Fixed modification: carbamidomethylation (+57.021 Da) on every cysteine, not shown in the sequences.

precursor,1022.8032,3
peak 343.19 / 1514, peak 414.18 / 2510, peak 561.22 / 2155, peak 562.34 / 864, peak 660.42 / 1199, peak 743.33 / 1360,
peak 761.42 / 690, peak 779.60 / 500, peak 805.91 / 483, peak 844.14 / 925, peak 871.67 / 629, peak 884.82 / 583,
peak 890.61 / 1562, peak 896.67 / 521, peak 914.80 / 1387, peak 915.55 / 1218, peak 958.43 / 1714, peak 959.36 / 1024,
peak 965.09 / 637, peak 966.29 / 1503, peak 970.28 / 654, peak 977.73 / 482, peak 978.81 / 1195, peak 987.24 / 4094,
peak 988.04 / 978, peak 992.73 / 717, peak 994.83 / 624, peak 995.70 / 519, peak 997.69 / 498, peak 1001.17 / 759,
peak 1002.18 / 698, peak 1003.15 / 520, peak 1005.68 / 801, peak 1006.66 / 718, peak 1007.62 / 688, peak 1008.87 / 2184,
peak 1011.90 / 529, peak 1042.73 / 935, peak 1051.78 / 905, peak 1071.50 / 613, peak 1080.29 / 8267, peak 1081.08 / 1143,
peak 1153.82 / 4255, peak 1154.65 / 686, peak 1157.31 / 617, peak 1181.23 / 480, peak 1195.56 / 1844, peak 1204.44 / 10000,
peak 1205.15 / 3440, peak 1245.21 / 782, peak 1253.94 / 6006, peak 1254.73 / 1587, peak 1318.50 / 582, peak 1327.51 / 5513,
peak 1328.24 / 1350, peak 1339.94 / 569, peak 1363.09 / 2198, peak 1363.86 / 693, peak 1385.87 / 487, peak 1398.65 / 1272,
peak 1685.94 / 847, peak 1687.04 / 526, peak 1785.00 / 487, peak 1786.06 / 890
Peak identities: 1327.51 (y12+), 871.67 (y16++), 914.80 (y17++), 958.43 (y18++), 987.24 (y19++), 1051.78 (y20++), 1080.29 (y21++), 1153.82 (y22++), 1204.44 (y23++), 1253.94 (y24++), 1363.09 (y26++), 970.28 (y28+++), 343.19 (b3+), 414.18 (b4+), 561.22 (b5+), 660.42 (b6+), 761.42 (b7+), 1042.73 (y20-H2O++), 743.33 (b7-H2O+), 562.34 (b5+ M+1)
Ranked matches:
- [Carbamyl]-DIAAFVTFGEGSSNQGDFHEGANFAAVHK	40%
Observed mass: 3065.388 Da

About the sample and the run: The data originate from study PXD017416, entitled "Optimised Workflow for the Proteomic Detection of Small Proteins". The sample was sourced from Bacillus subtilis subsp. subtilis str. 168. Recorded for this sample: strain: 168 trp+; material: cells; extract: Lys-C digest; method: LTQ Orbitrap Elite, CID. Fragmentation was carried out by CID. Fragments were measured at unit resolution, so match them within 0.5 m/z.